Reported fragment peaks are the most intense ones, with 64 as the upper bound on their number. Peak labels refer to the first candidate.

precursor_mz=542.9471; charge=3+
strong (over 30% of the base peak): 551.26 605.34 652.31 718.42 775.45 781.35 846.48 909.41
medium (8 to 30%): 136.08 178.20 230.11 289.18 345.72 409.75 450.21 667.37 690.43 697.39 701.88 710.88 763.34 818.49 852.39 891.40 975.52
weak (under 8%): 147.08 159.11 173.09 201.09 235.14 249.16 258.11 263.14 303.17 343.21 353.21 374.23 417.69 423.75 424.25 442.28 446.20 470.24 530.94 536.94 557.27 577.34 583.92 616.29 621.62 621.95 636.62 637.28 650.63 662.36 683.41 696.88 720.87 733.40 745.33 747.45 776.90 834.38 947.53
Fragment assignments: 652.31 y6, 775.45 b7, 846.48 b8, 781.35 y7, 605.34 b5, 551.26 y5, 718.42 b6, 909.41 y9, 763.34 y7-H2O, 975.52 b9, 710.88 b13++, 891.40 y9-H2O, 818.49 a8, 136.08 Y immonium, 852.39 y8, 690.43 a6, 667.37 b12++, 701.88 b13-H2O++, 450.21 y4, 201.09 internal AE, 720.87 y13++, 442.28 b4, 417.69 y8-H2O++, 834.38 y8-H2O, 173.09 internal AE-CO, 263.14 internal VY, 536.94 precursor-H2O+++, 424.25 b8++ isotope, 423.75 b8++, 343.21 b3, 159.11 a2, 577.34 a5, 235.14 internal VY-CO, 303.17 b5++, 747.45 a7, 446.20 y9-H2O++, 947.53 a9, 258.11 internal GAE
Top candidate: SVRVYLGAETTRSMG
ID confidence: secure, 99%
Modifications: none
Calculated mass: 1625.8195 Da
Mass error: -0.0 ppm
Explained intensity: 78%
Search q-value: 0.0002
Species: Physcomitrium patens
Precursor neutral mass: 1625.819 Da

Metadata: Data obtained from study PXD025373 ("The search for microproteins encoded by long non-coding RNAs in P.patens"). Material from Physcomitrium patens was analysed. Experimental condition: material: gametophore; extract: endogenous peptides. No protease step here; the peptides were measured undigested. Note that the data were acquired on Q Exactive HF with HCD fragmentation.